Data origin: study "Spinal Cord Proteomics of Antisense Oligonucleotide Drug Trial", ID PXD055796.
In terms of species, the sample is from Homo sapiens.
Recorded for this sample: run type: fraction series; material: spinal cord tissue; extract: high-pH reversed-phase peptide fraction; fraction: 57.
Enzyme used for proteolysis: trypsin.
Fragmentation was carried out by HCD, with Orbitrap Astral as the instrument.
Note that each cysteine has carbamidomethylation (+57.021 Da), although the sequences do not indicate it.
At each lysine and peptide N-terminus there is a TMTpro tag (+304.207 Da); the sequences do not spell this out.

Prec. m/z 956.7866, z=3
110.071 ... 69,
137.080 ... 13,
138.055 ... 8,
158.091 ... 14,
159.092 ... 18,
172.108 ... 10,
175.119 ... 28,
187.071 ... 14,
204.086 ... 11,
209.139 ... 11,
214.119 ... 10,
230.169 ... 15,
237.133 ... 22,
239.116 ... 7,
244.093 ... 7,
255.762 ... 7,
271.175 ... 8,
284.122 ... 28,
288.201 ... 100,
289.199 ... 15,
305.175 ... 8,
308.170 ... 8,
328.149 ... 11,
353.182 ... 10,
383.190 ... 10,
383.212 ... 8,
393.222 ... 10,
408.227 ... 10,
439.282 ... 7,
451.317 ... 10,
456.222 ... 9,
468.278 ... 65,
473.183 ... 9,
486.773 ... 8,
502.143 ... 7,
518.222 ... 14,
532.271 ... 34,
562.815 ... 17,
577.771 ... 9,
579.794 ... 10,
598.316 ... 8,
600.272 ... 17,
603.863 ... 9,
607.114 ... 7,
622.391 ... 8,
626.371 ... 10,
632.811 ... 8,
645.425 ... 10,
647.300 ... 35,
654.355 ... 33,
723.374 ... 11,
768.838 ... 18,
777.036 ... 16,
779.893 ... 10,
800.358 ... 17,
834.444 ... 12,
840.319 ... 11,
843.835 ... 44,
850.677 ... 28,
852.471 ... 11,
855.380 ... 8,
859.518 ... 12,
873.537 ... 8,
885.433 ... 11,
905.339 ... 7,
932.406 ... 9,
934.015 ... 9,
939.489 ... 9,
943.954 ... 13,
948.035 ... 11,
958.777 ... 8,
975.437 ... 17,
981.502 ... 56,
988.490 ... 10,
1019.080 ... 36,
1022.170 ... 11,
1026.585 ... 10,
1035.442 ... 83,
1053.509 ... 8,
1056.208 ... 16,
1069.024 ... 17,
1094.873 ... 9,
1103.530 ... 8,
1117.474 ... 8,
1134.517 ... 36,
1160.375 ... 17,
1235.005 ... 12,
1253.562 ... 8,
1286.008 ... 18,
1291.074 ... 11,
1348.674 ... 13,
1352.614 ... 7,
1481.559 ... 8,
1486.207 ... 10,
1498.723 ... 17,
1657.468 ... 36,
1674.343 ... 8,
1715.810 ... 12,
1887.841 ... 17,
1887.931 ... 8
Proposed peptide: YWPTEPGEYAVHVICDDEDIR (0.99)
Monoisotopic mass: 2867.3397 Da; Mass error: -0.6 ppm; Backbone bonds with an ion: 11 of 20; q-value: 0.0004; Protein: Filamin-C (FLNC, Q14315); Observed mass: 2867.338 Da; Order taken from the database: P3-T4, P6-A10, V11-H12, I14-D16, E18-D19
Peaks accounted for:
ion	m/z
y1+	175.119
y2+	288.201
y4+	532.271
y5+	647.300
y8+	1035.442
y8++	518.222
y9+	1134.517
y16+	1887.841
b1+	468.278
b2+	654.355
b4+	852.471
b5+	981.502
b10+	1498.723
b19++	1291.074
y1-NH3+	158.091
y2-NH3+	271.175
y7-NH3+	905.339
y9-NH3+	1117.474
y10-H2O+	1253.562
y11-H2O+	1352.614
b4-H2O+	834.444
a2+	626.371
int. GE	187.071
int. VH-CO	209.139
int. VH	237.133
int. EPG	284.122
int. AVH	308.170
int. PTE	328.149
imm H	110.071
imm W	159.092